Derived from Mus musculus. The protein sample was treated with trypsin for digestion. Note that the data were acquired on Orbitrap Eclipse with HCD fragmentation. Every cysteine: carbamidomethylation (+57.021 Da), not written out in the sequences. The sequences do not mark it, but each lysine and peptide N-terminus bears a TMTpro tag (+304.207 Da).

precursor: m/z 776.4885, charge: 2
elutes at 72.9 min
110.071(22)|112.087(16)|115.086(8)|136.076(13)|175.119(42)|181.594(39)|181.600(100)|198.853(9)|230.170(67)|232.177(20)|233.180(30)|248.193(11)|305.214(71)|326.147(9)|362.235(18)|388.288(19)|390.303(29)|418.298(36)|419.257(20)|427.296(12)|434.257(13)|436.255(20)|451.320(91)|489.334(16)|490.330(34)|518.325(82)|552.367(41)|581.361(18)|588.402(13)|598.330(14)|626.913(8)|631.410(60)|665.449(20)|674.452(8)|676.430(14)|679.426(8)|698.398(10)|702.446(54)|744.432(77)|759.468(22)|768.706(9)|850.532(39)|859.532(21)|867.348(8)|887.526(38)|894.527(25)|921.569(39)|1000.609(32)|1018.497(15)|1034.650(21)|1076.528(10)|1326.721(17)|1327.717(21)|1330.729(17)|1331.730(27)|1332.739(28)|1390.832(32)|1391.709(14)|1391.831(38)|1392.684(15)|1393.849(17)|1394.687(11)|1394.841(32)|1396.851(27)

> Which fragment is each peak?
- cleaved tag, 305.21
- b1, 362.24
- b2, 419.26
- y1, 451.32
- a3, 490.33
- b3, 518.33
- y2, 552.37
- b4, 631.41
- y3, 665.45
- a5, 674.45
- b5, 702.45
- b6, 759.47
- y5, 850.53
- a7, 859.53
- b7, 887.53
- y6, 921.57
- b8, 1000.61
- y7, 1034.65

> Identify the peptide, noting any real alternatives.
GGVLAGQLTK
Conf.: confident, 99%